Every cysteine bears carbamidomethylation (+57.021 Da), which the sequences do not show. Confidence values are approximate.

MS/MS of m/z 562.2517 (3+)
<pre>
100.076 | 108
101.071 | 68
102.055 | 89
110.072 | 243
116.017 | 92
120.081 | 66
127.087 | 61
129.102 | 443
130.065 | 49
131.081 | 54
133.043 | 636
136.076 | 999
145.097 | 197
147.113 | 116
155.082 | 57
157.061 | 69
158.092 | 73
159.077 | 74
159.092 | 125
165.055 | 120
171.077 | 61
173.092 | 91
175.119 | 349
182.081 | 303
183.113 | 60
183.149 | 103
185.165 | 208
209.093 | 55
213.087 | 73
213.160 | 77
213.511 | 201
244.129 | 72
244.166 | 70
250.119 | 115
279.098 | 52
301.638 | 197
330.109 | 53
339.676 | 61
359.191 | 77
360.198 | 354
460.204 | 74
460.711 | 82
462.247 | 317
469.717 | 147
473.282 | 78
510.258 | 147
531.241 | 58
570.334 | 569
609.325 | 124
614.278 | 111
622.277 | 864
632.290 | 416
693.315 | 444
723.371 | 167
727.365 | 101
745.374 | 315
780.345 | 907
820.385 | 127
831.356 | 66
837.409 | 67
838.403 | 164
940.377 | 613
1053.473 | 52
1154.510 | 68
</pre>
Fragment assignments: 175.119 = y1 +R, 462.247 = y3 +TW, 622.277 = y4 +C, 693.315 = y5 +A, 780.345 = y6 +S, 940.377 = y7 +C, 1154.510 = y9 +TL, 173.092 = b2 +AT, 531.241 = b5 +DKD, 632.290 = b6 +T, 745.374 = b7 +L, 158.092 = y1-NH3, 155.082 = b2-H2O, 614.278 = b6-H2O, 727.365 = b7-H2O, 145.097 = a2, 131.081 = SA-CO internal, 159.077 = SA internal, 244.129 = DK internal, 460.204 = TDKD internal, 133.043 = imm(C(cam)), 159.092 = imm(W)
Sequences that fit:
1. ATDKDTLCSACTWR (99%)
Modifications: only the fixed ones | Elemental formula: C68H109N21O25S2 | Calculated mass: 1683.7345 Da | Bond coverage: 9 of 13 | Precursor neutral mass: 1683.733 Da | Stretches of unproven order: A1-T2, D3-D5, T12-W13

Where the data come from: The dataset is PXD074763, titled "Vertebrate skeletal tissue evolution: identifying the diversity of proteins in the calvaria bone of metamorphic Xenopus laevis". The biological material was derived from Xenopus laevis. Conditions of this sample: material: calvaria bone (frontoparietal); time: stage NF60 (metamorphic tadpole). Protease: trypsin. Instrument: Q Exactive HF-X. Fragment m/z values are singly charged equivalents where a charge could be assigned, and as recorded otherwise.